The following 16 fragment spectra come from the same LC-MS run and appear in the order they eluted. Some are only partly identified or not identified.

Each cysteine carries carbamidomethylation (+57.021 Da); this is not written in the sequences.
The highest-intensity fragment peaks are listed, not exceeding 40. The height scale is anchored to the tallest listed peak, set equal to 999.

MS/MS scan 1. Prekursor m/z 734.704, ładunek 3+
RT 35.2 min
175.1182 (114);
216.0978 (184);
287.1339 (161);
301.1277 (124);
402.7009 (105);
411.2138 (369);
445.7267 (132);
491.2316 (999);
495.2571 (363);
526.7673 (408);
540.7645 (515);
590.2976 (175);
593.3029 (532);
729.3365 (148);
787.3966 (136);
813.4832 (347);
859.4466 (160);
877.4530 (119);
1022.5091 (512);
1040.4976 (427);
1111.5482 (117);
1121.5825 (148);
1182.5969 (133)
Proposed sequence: LIRDGHECVVYDVNAEAIK picked at isotope +1, probability 0.90
PTMs: only the fixed ones; Protein's organism: Frankia alni; Precursor neutral mass: 2201.090 Da (M+1 peak); Residues whose order the peaks leave open: L1-E7, V13-K19
Ion assignments: {"402.7009": "b7-NH3++", "411.2138": "b7++", "491.2316": "b8++", "540.7645": "b9++", "590.2976": "b10++", "729.3365": "b12++", "859.4466": "y8", "1022.5091": "y9", "1121.5825": "y10"}

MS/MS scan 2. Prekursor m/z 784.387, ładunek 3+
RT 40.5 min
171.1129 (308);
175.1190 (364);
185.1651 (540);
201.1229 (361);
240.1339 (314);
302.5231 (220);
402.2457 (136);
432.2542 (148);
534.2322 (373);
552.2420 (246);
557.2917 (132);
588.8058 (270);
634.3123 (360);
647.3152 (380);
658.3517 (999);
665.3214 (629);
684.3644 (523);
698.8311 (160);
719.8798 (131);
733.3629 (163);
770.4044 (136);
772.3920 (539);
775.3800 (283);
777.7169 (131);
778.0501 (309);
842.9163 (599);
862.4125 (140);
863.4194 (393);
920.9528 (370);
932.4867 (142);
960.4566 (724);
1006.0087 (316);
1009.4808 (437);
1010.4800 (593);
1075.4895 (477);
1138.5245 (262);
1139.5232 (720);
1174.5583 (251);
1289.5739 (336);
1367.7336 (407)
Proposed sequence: EVGEHIPVAKDVDGMNPESLGR picked at isotope +2, probability 0.99
PTMs: none; Protein's organism: Frankia alni; Precursor neutral mass: 2350.139 Da (M+2 peak); Residues whose order the peaks leave open: E1-H5, P7-A9, G14-M15, P17-E18, S19-G21
Ion assignments: {"171.1129": "internal VA", "175.1190": "y1", "201.1229": "a2", "432.2542": "y4", "534.2322": "b5-H2O", "552.2420": "b5", "647.3152": "b6-H2O", "658.3517": "y6", "665.3214": "b6", "772.3920": "y7", "777.7169": "p-H2O+++", "778.0501": "p-NH3+++", "842.9163": "y16++", "932.4867": "b9", "960.4566": "y9", "1075.4895": "y10", "1174.5583": "y11", "1289.5739": "y12"}

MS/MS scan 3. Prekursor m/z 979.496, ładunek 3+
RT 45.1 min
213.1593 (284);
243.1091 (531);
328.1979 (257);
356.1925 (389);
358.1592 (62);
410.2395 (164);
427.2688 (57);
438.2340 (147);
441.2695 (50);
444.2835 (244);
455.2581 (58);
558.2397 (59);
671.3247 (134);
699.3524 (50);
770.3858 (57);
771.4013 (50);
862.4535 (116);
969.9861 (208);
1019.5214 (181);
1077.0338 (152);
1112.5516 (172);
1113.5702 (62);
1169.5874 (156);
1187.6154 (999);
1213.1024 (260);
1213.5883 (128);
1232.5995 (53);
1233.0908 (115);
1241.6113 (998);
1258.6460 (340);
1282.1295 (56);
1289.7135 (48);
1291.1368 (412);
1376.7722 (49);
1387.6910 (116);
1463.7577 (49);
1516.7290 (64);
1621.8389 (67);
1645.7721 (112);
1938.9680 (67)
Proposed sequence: VGDGAAEPAENTVVARSRGTVEGGPVDAPR picked at isotope +2, probability 0.60 or something else, probability 0.40
Precursor neutral mass: 2935.466 Da (M+2 peak)
Ion assignments: {"356.1925": "y7++", "699.3524": "y14++", "862.4535": "y17++", "969.9861": "b20++", "1019.5214": "b21++", "1112.5516": "b23++", "1938.9680": "b20"}

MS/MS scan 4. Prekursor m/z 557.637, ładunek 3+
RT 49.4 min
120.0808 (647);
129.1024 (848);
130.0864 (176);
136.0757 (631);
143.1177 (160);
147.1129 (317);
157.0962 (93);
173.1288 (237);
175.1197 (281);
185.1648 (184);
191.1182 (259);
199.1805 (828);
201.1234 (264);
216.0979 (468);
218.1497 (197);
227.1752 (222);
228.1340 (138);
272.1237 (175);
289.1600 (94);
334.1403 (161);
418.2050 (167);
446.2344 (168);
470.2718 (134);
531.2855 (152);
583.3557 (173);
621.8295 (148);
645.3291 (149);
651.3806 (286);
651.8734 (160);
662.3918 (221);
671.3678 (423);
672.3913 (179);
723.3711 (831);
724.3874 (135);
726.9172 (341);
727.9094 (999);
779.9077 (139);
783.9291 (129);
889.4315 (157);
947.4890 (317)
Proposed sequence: SQLVDRIAQQIEGGR picked at isotope +1, probability 0.99
PTMs: none; Protein's organism: Frankia alni; Precursor neutral mass: 1669.889 Da (M+1 peak); Residues whose order the peaks leave open: S1-Q2, D5-Q10
Ion assignments: {"175.1197": "y1", "216.0979": "b2", "289.1600": "y3", "418.2050": "y4", "531.2855": "y5", "621.8295": "y11++", "671.3678": "y12++", "727.9094": "y13++"}

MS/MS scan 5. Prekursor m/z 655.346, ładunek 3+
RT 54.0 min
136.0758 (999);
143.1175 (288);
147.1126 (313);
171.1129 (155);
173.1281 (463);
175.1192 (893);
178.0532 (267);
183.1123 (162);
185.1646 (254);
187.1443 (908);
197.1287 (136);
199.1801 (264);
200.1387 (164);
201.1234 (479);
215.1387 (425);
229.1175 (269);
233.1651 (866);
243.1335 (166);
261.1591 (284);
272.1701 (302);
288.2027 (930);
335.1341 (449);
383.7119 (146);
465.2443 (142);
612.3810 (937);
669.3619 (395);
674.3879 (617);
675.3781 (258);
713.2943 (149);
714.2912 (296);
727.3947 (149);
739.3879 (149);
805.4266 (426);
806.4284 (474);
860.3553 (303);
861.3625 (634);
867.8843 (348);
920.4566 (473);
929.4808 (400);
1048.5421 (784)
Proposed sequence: GTRLPSGPYLDMTVADLR picked at isotope +2, probability 0.90
PTMs: none; Protein's organism: Frankia alni; Precursor neutral mass: 1963.016 Da (M+2 peak); Residues whose order the peaks leave open: G1-G7, T13-D16
Ion assignments: {"136.0758": "imm(Y)", "175.1192": "y1", "288.2027": "y2", "383.7119": "b8++", "465.2443": "b9++", "669.3619": "b7", "674.3879": "y6", "805.4266": "y7", "806.4284": "y7 M+1", "920.4566": "y8", "929.4808": "b9"}

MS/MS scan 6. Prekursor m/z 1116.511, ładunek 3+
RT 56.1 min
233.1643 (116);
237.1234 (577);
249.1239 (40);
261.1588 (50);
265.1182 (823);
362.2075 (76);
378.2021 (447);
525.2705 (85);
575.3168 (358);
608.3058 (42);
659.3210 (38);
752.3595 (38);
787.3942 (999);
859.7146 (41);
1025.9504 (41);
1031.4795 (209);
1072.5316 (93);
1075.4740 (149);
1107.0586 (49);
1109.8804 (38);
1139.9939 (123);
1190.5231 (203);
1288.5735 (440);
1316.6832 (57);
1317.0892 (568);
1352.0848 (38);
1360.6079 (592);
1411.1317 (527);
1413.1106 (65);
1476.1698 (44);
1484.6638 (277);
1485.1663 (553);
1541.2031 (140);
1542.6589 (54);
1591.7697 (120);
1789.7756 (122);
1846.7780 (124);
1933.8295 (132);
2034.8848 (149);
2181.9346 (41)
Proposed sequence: TYLFTSGPVTEVEEETMDRGGSGDPDAVTER picked at isotope +2, probability 0.90
PTMs: none; Protein's organism: Frankia alni; Precursor neutral mass: 3346.511 Da (M+2 peak); Residues whose order the peaks leave open: T1-Y2, P8-V9, E13-D24, P25-D26, A27-R31
Ion assignments: {"233.1643": "internal LF-CO", "237.1234": "a2", "249.1239": "internal FT", "261.1588": "internal LF", "265.1182": "b2", "362.2075": "internal LFT", "378.2021": "b3", "525.2705": "b4", "575.3168": "y5", "608.3058": "b5-H2O", "752.3595": "b7-H2O", "787.3942": "y7", "1025.9504": "y19++", "1075.4740": "y20++", "1139.9939": "y21++", "1190.5231": "y22++", "1288.5735": "y24++", "1317.0892": "y25++", "1352.0848": "y26-NH3++", "1360.6079": "y26++", "1411.1317": "y27++", "1413.1106": "b27-NH3++", "1484.6638": "y28++", "1485.1663": "y28++ M+1", "1541.2031": "y29++"}

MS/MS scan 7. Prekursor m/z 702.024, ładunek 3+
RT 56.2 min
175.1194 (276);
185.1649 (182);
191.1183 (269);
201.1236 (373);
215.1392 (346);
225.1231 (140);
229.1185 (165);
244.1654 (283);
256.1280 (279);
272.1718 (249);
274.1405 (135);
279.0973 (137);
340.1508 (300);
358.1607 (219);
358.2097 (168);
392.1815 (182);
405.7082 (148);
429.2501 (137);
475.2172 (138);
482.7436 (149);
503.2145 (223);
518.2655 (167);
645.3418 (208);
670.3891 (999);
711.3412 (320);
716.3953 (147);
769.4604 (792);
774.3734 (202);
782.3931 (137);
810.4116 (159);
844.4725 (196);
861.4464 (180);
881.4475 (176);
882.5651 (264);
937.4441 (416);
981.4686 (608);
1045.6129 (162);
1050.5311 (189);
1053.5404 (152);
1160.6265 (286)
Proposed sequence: RAGEPEAVATALYEMELPR picked at isotope +1, probability 0.99
PTMs: none; Protein's organism: Frankia alni; Precursor neutral mass: 2103.050 Da (M+1 peak); Residues whose order the peaks leave open: R1-A7, T10-A11, M15-L17
Ion assignments: {"175.1194": "y1", "272.1718": "y2", "405.7082": "b8++", "482.7436": "b10-H2O++", "503.2145": "internal EMEL", "518.2655": "b11-H2O++", "645.3418": "y5", "711.3412": "b7", "774.3734": "y6", "810.4116": "b8", "881.4475": "b9", "937.4441": "y7", "1050.5311": "y8", "1053.5404": "b11"}

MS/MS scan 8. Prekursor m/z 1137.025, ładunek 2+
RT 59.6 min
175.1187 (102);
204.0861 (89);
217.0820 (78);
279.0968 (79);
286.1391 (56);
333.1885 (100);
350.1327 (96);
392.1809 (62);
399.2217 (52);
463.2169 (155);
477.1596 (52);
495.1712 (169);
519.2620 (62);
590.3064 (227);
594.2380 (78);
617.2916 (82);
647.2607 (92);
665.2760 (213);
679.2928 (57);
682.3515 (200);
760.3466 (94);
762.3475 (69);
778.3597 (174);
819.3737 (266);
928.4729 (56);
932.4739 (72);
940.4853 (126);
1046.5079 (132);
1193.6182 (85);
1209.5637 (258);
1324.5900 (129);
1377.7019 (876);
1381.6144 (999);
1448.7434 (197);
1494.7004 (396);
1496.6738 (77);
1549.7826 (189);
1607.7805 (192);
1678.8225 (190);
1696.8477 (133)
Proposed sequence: TDYDVALIGDYNIGGDAWASR picked at isotope +1, probability 0.99
PTMs: none; Protein's organism: Frankia alni; Precursor neutral mass: 2272.035 Da (M+1 peak); Residues whose order the peaks leave open: T1-D2, Y3-D4, N12-I13, G15-D16, A19-S20
Ion assignments: {"175.1187": "y1", "217.0820": "b2", "279.0968": "internal DY", "286.1391": "internal DVA", "333.1885": "y3", "399.2217": "internal DVAL", "477.1596": "b4-H2O", "495.1712": "b4", "519.2620": "y4", "590.3064": "y5", "594.2380": "b5", "647.2607": "b6-H2O", "665.2760": "b6", "760.3466": "b7-H2O", "762.3475": "y7", "778.3597": "b7", "819.3737": "y8", "1046.5079": "y10", "1209.5637": "y11", "1324.5900": "y12", "1381.6144": "y13", "1494.7004": "y14", "1607.7805": "y15", "1678.8225": "y16"}

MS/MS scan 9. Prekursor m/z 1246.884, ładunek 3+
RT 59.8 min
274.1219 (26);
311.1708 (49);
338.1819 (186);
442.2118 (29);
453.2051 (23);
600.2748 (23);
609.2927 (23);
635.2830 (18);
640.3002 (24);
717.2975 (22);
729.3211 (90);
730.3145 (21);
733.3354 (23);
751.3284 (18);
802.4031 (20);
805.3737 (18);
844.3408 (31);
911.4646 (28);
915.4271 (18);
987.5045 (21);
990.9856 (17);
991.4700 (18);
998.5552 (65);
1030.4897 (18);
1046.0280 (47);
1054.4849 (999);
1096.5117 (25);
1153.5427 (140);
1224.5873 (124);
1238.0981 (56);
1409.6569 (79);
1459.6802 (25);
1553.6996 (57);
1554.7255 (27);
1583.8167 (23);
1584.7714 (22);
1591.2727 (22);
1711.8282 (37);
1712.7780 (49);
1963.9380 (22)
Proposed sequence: AAMYSVGAYEDGGSVEYGAFGTGSGQAVPLDEFDYR picked at isotope +2, probability 0.85 or something else, probability 0.15
PTMs: none; Protein's organism: Frankia alni; Precursor neutral mass: 3737.630 Da (M+2 peak); Residues whose order the peaks leave open: A1-M3, Y4-T22, G23-S24, G25-Q26, P29-L30, Y35-R36
Ion assignments: {"274.1219": "b3", "338.1819": "y2", "453.2051": "y3", "600.2748": "y4", "729.3211": "y5", "733.3354": "b8-H2O", "844.3408": "y6", "1054.4849": "y8", "1153.5427": "y9", "1224.5873": "y10", "1409.6569": "y12", "1553.6996": "y14"}

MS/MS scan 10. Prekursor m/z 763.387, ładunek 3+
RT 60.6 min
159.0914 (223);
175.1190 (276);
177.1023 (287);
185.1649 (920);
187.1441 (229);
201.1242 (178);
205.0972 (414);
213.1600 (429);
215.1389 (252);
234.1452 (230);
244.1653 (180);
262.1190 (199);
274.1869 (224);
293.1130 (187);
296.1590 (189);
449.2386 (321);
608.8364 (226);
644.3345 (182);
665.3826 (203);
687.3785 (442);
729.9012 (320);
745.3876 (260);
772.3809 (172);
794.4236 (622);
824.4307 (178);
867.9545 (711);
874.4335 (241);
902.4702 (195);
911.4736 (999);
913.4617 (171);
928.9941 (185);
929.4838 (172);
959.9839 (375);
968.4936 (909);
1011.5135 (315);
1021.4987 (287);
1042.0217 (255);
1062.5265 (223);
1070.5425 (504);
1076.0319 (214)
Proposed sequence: FGFNSFEELAARGEALVSGASK picked at isotope +1, probability 0.99
PTMs: none; Precursor neutral mass: 2287.139 Da (M+1 peak); Residues whose order the peaks leave open: A10-V17, S18-A20, S21-K22
Ion assignments: {"177.1023": "a2", "185.1649": "internal LV-CO", "205.0972": "b2", "213.1600": "internal LV", "234.1452": "y2", "262.1190": "internal FN", "449.2386": "y5", "608.8364": "y13++", "665.3826": "y14++", "729.9012": "y15++", "794.4236": "y16++", "867.9545": "y17++", "902.4702": "y18-H2O++", "911.4736": "y18++", "959.9839": "y19-NH3++", "968.4936": "y19++", "1042.0217": "y20++", "1070.5425": "y21++"}

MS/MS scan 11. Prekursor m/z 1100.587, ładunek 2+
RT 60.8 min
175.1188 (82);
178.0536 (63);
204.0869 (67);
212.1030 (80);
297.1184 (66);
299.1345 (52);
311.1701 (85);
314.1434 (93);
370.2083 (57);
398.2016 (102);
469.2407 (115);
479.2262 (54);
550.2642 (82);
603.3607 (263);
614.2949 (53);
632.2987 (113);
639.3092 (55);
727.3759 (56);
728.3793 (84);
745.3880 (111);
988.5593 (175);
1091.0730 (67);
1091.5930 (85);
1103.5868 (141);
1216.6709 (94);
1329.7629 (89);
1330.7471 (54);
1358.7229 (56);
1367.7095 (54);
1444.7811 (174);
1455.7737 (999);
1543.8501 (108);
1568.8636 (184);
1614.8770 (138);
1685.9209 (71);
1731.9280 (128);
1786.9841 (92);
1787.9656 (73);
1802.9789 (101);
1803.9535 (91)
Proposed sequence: QGQVTAAVDLLDGGATVPFIAR picked at isotope +1, probability 0.75 or Q(deam)GQVTAAVDLLDGGATVPFIAR, probability 0.20
Protein's organism: Frankia alni; Precursor neutral mass: 2199.159 Da (M+1 peak)
Ion assignments for the leading candidate: {"175.1188": "y1", "297.1184": "b3-NH3", "314.1434": "b3", "603.3607": "y5", "639.3092": "b7-NH3", "988.5593": "y10", "1091.0730": "p-H2O++", "1091.5930": "p-NH3++", "1103.5868": "y11", "1216.6709": "y12", "1329.7629": "y13", "1444.7811": "y14", "1543.8501": "y15", "1614.8770": "y16", "1685.9209": "y17", "1786.9841": "y18"}

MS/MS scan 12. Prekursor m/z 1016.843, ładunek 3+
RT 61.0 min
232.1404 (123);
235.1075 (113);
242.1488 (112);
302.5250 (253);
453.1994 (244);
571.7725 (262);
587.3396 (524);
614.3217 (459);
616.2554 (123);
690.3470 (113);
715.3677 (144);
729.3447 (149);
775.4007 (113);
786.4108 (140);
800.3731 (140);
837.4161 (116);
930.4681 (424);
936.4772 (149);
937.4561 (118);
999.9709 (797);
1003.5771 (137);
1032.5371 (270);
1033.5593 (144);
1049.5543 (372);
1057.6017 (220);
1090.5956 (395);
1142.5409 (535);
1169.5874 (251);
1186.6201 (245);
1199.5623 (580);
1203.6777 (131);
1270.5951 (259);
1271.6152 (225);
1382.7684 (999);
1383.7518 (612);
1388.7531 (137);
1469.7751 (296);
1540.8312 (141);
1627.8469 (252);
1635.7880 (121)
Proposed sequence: VLGQYEVFLPPEEYLAGPDGSATPDAVGR picked at isotope +1, probability 0.90
PTMs: none; Protein's organism: Frankia alni; Precursor neutral mass: 3047.507 Da (M+1 peak); Residues whose order the peaks leave open: V1-E6, V7-F8, P10-L15, P18-D19, G20-S21, P24-V27, G28-R29
Ion assignments: {"232.1404": "y2", "242.1488": "internal LAG", "453.1994": "internal PPEE", "571.7725": "y12++", "614.3217": "y6", "616.2554": "internal PPEEY", "690.3470": "b6", "715.3677": "y7", "729.3447": "internal PPEEYL", "786.4108": "y8", "930.4681": "y10", "936.4772": "b8", "999.9709": "y20++", "1032.5371": "b9-NH3", "1049.5543": "b9", "1142.5409": "y12", "1199.5623": "y13", "1270.5951": "y14"}

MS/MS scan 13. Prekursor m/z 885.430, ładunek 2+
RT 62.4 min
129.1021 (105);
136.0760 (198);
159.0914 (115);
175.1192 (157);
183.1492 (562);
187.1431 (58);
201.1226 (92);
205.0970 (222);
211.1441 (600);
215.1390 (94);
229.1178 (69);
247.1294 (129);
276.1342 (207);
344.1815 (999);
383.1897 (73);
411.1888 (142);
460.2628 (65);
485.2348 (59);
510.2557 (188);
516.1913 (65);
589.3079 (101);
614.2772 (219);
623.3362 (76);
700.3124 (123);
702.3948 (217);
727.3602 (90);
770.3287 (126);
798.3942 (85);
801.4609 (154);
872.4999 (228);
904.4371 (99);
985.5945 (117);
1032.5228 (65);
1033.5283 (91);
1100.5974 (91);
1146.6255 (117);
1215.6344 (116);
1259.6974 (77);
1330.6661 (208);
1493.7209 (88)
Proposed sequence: FGAYDDDLAVLEWVR picked at isotope +1, probability 0.99
PTMs: none; Protein's organism: Frankia alni; Precursor neutral mass: 1768.845 Da (M+1 peak); Residues whose order the peaks leave open: F1-G2, W13-V14
Ion assignments: {"136.0760": "imm(Y)", "159.0914": "imm(W)", "175.1192": "y1", "205.0970": "b2", "276.1342": "b3", "460.2628": "y3", "589.3079": "y4", "702.3948": "y5", "801.4609": "y6", "872.4999": "y7", "985.5945": "y8", "1100.5974": "y9", "1215.6344": "y10", "1330.6661": "y11", "1493.7209": "y12"}

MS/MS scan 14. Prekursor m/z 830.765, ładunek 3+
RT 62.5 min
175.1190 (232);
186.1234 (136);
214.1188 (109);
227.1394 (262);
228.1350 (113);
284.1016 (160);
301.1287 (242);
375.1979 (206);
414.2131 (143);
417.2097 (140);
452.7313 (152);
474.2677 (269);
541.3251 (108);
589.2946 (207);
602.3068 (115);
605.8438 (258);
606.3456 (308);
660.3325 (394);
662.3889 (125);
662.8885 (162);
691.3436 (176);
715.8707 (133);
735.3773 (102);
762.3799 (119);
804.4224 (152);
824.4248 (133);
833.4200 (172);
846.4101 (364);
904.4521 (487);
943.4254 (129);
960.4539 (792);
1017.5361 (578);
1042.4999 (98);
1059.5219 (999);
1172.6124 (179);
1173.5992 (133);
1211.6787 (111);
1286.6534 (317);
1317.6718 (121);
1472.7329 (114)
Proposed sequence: NVKADYAAALWNIVNWADVAER picked at isotope +1, probability 0.90
PTMs: none; Precursor neutral mass: 2489.273 Da (M+1 peak); Residues whose order the peaks leave open: N1-V2, K3-Y6, A20-E21
Ion assignments: {"175.1190": "y1", "186.1234": "a2", "214.1188": "b2", "228.1350": "internal NI", "301.1287": "internal WN", "375.1979": "y3", "414.2131": "internal LWN", "417.2097": "b8++", "452.7313": "b9++", "474.2677": "y4", "589.2946": "y5", "602.3068": "b11++", "660.3325": "y6", "691.3436": "b6", "715.8707": "b13++", "762.3799": "b7", "824.4248": "p-H2O+++", "833.4200": "b8", "846.4101": "y7", "904.4521": "b9", "943.4254": "y8-NH3", "960.4539": "y8", "1017.5361": "b10", "1042.4999": "y9-NH3", "1059.5219": "y9", "1172.6124": "y10", "1286.6534": "y11", "1317.6718": "b12", "1472.7329": "y12"}

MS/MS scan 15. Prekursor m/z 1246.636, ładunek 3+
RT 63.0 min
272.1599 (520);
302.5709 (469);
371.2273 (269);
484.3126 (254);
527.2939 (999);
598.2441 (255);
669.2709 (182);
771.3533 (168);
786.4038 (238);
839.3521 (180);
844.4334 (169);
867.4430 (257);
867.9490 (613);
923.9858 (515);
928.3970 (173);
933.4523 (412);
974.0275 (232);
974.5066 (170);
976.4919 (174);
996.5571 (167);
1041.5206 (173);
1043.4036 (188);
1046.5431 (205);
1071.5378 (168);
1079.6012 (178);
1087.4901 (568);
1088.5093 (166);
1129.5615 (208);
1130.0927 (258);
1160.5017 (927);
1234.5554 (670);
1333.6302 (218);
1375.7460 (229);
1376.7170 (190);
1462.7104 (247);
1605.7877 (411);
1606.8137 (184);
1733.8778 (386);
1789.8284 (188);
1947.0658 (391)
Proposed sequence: SLAVIYDTSPSKLTEQLVSWGVLSPEQGADATASDV picked at isotope +3, probability 0.60 or something else, probability 0.40
Precursor neutral mass: 3736.886 Da (M+3 peak)
Ion assignments: {"272.1599": "b3", "371.2273": "b4", "484.3126": "b5", "598.2441": "internal PEQGAD", "867.4430": "b16++", "867.9490": "b16++ M+1", "923.9858": "b17++", "1130.0927": "b21-NH3++", "1160.5017": "y12", "1375.7460": "b13", "1733.8778": "b16", "1789.8284": "y18"}

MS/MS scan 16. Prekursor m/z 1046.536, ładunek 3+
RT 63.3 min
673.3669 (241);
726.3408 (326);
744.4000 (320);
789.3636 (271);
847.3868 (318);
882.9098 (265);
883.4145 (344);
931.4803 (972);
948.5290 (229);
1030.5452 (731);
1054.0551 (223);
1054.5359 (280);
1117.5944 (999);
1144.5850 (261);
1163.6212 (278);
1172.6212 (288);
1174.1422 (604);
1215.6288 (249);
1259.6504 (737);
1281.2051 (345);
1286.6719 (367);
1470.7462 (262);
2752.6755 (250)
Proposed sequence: EFPVFIDHHDDVLEALSAAVGDELSAALR picked at isotope +1, probability 0.90
PTMs: none; Protein's organism: Frankia alni; Precursor neutral mass: 3136.586 Da (M+1 peak); Residues whose order the peaks leave open: E1-E14, G21-R29
Ion assignments: {"847.3868": "b14++", "882.9098": "b15++", "883.4145": "b15++ M+1", "931.4803": "y9", "1030.5452": "y10", "1172.6212": "y12", "1259.6504": "y13"}

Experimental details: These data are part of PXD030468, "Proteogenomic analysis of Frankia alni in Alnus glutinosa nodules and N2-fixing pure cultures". Biological source: Frankia alni. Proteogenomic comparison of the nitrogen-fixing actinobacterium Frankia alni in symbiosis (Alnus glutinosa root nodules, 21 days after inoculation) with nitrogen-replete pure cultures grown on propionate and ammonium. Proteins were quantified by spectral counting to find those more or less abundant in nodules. Experimental condition: strain: ACN14a. The digestion used trypsin. Acquired on Q Exactive HF.